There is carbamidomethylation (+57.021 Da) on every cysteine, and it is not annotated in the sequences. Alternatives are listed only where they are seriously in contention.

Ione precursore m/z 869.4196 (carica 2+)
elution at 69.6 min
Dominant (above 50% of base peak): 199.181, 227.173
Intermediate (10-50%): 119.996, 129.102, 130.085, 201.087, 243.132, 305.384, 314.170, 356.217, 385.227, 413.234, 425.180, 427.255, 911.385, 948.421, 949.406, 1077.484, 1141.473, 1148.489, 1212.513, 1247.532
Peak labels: 911.39 (y7), 1141.47 (y9), 1212.51 (y10), 227.17 (b2), 356.22 (b3), 427.26 (b4), 129.10 (y1-H2O), 130.09 (y1-NH3), 199.18 (a2), 201.09 (int(EA)), 243.13 (int(IE)), 314.17 (int(IEA))
Proposed sequence: LIEAVAETDEELMM[+15.9949]K, probability 0.60; or LIEAVAETDEELM[+15.9949]MK, probability 0.40
Same sequence; the site is what is uncertain.

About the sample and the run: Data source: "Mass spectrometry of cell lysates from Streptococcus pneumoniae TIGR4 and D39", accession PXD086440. Organisms in this study: Streptococcus pneumoniae TIGR4 and Streptococcus pneumoniae D39. Recorded for this sample: strain: TIGR4; genotype: wild type; material: cell lysate; extract: size-exclusion fractions 4-5, >10 kDa, SDS-PAGE band. The digest was prepared with trypsin. Mass spectrometer used: Q Exactive HF.